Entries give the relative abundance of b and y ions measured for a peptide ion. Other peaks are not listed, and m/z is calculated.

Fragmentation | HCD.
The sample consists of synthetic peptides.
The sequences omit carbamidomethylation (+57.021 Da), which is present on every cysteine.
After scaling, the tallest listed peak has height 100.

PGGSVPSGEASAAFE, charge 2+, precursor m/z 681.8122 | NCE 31
[148.060, 54] "y1";
[155.081, 5] "b2";
[212.103, 15] "b3";
[295.129, 100] "y2";
[299.135, 23] "b4";
[366.166, 24] "y3";
[398.203, 43] "b5";
[495.256, 3] "b6";
[595.272, 4] "y6";
[768.352, 16] "b9";
[839.389, 13] "b10";
[926.421, 10] "b11";
[965.421, 26] "y10";
[997.458, 23] "b12";
[1068.496, 43] "b13";
[1215.564, 4] "b14"

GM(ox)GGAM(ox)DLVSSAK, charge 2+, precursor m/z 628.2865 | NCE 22
[205.064, 58] "b2";
[218.150, 8] "y2";
[262.086, 17] "b3";
[305.182, 17] "y3";
[390.144, 8] "b5";
[392.214, 67] "y4";
[491.282, 25] "y5";
[526.258, 42] "y11(2+)";
[599.776, 25] "y12(2+)";
[604.366, 8] "y6";
[719.393, 17] "y7";
[864.359, 17] "b9";
[866.429, 25] "y8";
[937.466, 8] "y9";
[994.487, 17] "y10";
[1051.509, 100] "y11"

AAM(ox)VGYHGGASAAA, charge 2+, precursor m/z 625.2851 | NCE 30
[143.081, 42] "b2";
[161.092, 94] "y2";
[232.129, 13] "y3";
[290.117, 67] "b3";
[389.185, 12] "b4";
[430.690, 2] "b9(2+)";
[431.196, 1] "y10(2+)";
[446.207, 5] "b5";
[504.241, 4] "y7";
[509.724, 100] "b11(2+)";
[545.243, 54] "b12(2+)";
[580.761, 7] "b13(2+)";
[589.767, 2] "y13(2+)";
[609.270, 2] "b6";
[641.300, 10] "y8";
[746.329, 11] "b7";
[803.350, 4] "b8";
[804.363, 8] "y9";
[860.372, 6] "b9";
[861.385, 36] "y10";
[960.453, 27] "y11";
[1018.441, 45] "b11";
[1089.478, 73] "b12";
[1107.489, 7] "y12";
[1160.515, 5] "b13"

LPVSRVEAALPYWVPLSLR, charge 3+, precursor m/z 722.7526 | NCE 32
[175.119, 6] "y1";
[211.144, 6] "b2";
[288.203, 1] "y2";
[293.190, 11] "y5(2+)";
[375.235, 3] "y3";
[426.751, 3] "b8(2+)";
[462.269, 9] "b9(2+)";
[488.319, 4] "y4";
[518.811, 2] "b10(2+)";
[565.821, 9] "y9(2+)";
[567.338, 4] "b11(2+)";
[585.372, 100] "y5";
[622.364, 2] "y10(2+)";
[684.440, 29] "y6";
[741.909, 1] "b13(2+)";
[781.457, 4] "b7";
[791.443, 2] "b14(2+)";
[852.494, 4] "b8";
[870.520, 52] "y7";
[923.531, 55] "b9";
[978.557, 3] "y17(2+)";
[1027.083, 4] "y18(2+)";
[1033.583, 20] "y8";
[1036.615, 65] "b10";
[1130.636, 55] "y9";
[1243.720, 1] "y10";
[1296.731, 14] "b12";
[1482.810, 2] "b13"

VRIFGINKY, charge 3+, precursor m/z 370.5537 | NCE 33
[182.081, 4] "y1";
[256.177, 100] "b2";
[310.176, 31] "y2";
[369.261, 45] "b3";
[424.219, 35] "y3";
[516.329, 11] "b4";
[537.303, 3] "y4";
[573.351, 94] "b5";
[594.325, 11] "y5"